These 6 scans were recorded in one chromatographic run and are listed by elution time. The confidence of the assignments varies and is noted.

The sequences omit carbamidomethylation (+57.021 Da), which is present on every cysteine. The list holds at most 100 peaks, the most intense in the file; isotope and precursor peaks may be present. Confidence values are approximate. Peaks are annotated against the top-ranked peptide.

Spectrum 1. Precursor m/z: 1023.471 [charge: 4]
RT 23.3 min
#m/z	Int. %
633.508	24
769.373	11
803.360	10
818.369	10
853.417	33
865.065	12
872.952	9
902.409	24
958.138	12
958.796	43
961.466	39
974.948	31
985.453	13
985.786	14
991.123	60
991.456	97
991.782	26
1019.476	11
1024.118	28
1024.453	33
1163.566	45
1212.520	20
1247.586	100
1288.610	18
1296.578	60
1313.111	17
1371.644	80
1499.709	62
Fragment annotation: y9 = 961.466, y11 = 1163.566, y17^2+ = 902.409, y23^2+ = 1212.520, y25^2+ = 1296.578, b7 = 818.369, b12 = 1371.644, b13 = 1499.709, y15-98^2+ = 769.373, y17-98^2+ = 853.417, y25-98^2+ = 1247.586
Proposed peptide: TQSEESRPQSLQQPATSTTETPAS(ph)PAHTTPQTQSTSGR
Chance of being right: 0.45
Other contenders: TQSEESRPQSLQQPATSTTETPASPAHTT(ph)PQTQSTSGR, 0.10
The site of the modification is ambiguous.
Precursor neutral mass: 4089.855 Da

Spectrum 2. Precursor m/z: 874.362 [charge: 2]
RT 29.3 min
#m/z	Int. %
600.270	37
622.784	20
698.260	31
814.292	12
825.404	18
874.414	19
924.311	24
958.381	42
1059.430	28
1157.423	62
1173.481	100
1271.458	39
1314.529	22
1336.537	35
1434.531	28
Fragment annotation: y6 = 698.260, y10 = 1157.423, y11 = 1271.458, y12 = 1434.531, y6-98 = 600.270, y8-17 = 924.311, y9-98 = 958.381, y10-98 = 1059.430, y11-98 = 1173.481, y12-98 = 1336.537
Proposed peptide: VTLYNTDQDGSDS(ph)PR
Chance of being right: 0.75
Other contenders: VTLYNTDQDGS(ph)DSPR, 0.15
The site of the modification is ambiguous.
Precursor neutral mass: 1746.709 Da

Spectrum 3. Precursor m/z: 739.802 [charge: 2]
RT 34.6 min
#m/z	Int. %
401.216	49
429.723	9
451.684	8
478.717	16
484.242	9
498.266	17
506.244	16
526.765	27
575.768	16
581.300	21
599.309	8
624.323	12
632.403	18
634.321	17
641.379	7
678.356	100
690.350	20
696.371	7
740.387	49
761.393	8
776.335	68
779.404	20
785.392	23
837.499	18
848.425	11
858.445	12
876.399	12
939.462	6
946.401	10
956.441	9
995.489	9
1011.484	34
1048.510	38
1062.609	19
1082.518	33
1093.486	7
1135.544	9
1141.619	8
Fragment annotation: y3 = 401.216, y6 = 776.335, y4-98 = 484.242, y5-98 = 581.300, y6-98 = 678.356, y7-98 = 779.404, y8-98 = 946.401, y9-98 = 1093.486
Proposed peptide: VTSFS(ph)TPPT(ph)PER
Chance of being right: 0.50
Other contenders: VTS(ph)FSTPPT(ph)PER, 0.25; VT(ph)SFSTPPT(ph)PER, 0.15
The site of the modification is ambiguous.
Precursor neutral mass: 1477.589 Da

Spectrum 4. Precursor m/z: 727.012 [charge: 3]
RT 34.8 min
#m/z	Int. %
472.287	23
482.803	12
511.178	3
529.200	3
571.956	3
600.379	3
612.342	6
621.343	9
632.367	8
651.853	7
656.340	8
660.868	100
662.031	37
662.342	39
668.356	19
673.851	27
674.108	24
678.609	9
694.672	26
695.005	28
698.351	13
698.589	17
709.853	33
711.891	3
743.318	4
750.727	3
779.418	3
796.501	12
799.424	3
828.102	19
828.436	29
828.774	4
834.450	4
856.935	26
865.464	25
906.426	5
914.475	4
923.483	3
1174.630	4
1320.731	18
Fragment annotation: y4 = 472.287, y5 = 600.379, y7 = 796.501, y13^2+ = 709.853, y9-98^2+ = 482.803, y12-98^2+ = 612.342, y13-98 = 1320.731, y13-98^2+ = 660.868, b7-18 = 743.318
Proposed peptide: EQSSDLTPSGDVS(ph)PVKPLSR
Chance of being right: 0.85
Elemental formula: C88H148N25O37P
Share of listed intensity explained: 34%
Precursor neutral mass: 2178.014 Da

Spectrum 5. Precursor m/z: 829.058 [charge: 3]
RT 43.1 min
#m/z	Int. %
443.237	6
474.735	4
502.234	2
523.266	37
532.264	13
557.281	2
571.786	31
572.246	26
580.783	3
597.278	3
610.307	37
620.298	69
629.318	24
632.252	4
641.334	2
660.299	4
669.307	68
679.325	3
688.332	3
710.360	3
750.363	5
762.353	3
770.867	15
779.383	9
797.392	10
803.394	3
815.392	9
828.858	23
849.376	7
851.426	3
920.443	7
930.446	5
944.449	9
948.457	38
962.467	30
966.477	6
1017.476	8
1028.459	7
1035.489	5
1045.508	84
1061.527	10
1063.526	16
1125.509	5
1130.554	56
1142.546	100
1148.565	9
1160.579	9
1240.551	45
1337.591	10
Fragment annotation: y5 = 610.307, y10^2+ = 572.246, y11 = 1240.551, y12 = 1337.591, y12^2+ = 669.307, y14^2+ = 762.353, b4 = 443.237, b6 = 641.334, b8 = 815.392, b9 = 962.467, b10 = 1061.527, b11 = 1148.565, y6-98 = 679.325, y7-98 = 750.363, y8-98 = 851.426, y9-98 = 948.457, y9-98^2+ = 474.735, y10-98 = 1045.508, y10-98^2+ = 523.266, y11-98^2+ = 571.786, y12-18^2+ = 660.299, b7-18 = 710.360, b8-18 = 797.392, b9-18 = 944.449, b11-18 = 1130.554
Proposed peptide: IPMTPTSSFVSPPPPTAS(ph)PHSNR
Chance of being right: 0.95
Elemental formula: C106H166N29O36PS
Share of listed intensity explained: 61%
Precursor neutral mass: 2484.152 Da

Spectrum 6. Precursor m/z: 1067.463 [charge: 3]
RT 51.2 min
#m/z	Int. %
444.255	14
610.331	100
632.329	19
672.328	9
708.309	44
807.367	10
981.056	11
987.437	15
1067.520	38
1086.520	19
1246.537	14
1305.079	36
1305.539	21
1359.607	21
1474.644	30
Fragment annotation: y4 = 444.255, y6 = 708.309, y7 = 807.367, b6 = 672.328, b9 = 987.437, b10 = 1086.520, b11 = 1246.537, b12 = 1359.607, b13 = 1474.644, y6-98 = 610.331, y24-18^2+ = 1305.539
Proposed peptide: GREETVAEDVCIDLTCDSGSQAVPS(ph)PATR
Chance of being right: 0.90
Elemental formula: C125H207N38O54PS2
Share of listed intensity explained: 74%
Precursor neutral mass: 3199.367 Da

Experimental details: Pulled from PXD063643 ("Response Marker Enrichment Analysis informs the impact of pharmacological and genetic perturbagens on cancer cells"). Organism(s): Homo sapiens. This study builds and validates an enrichment method, Response Marker Enrichment Analysis, for inferring the effects of drugs on cancer cells from proteomics data. In this phosphoproteomics set, three acute myeloid leukaemia cell lines (P31/FUJ, MV4-11, HL-60) were treated with cytarabine for 2, 6 or 24 hours or left as controls, in triplicate, to build compound activity marker signatures. Sample conditions: strain: MV4-11; material: acute myeloid leukaemia cell line cells; health: acute myeloid leukaemia; treatment: cytarabine; dose: 2 µM; time: 2 h; extract: phosphopeptide enrichment (TiO2). Protease for the digest: trypsin. Data were collected on Q Exactive.